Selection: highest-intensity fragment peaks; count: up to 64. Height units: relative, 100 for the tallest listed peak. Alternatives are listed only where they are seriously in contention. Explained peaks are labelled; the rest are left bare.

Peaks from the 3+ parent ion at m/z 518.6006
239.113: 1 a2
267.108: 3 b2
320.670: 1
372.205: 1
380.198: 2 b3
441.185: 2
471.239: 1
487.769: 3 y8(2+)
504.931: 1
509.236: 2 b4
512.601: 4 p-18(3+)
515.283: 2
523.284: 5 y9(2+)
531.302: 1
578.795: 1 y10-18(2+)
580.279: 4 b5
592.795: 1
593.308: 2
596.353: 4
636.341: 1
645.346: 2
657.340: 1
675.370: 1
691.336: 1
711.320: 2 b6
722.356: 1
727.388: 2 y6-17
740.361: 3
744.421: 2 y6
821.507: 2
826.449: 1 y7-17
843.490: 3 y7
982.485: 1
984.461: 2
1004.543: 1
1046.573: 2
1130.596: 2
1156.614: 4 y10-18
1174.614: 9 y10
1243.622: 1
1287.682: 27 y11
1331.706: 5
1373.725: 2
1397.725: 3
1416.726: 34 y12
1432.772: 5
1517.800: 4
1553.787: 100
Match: HEIEAMVGNELRR
Estimated confidence: 99%
Modifications: none
Molecular formula: C64H108N22O21S
Precursor mass error: +1.3 ppm
Share of listed intensity explained: 41%
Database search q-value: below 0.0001
Protein match: TonB-linked outer membrane protein, SusC/RagA family (SAMN05444388_102201, A0A1M5IPM4)
Protein positions: 586-598
Species: Flavobacterium johnsoniae
Neutral mass: 1552.780 Da
Order not fixed by the main ion series: G8-R13

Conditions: In terms of species, the sample is from Flavobacterium johnsoniae. The sample was digested using trypsin. Acquisition instrument: timsTOF Pro.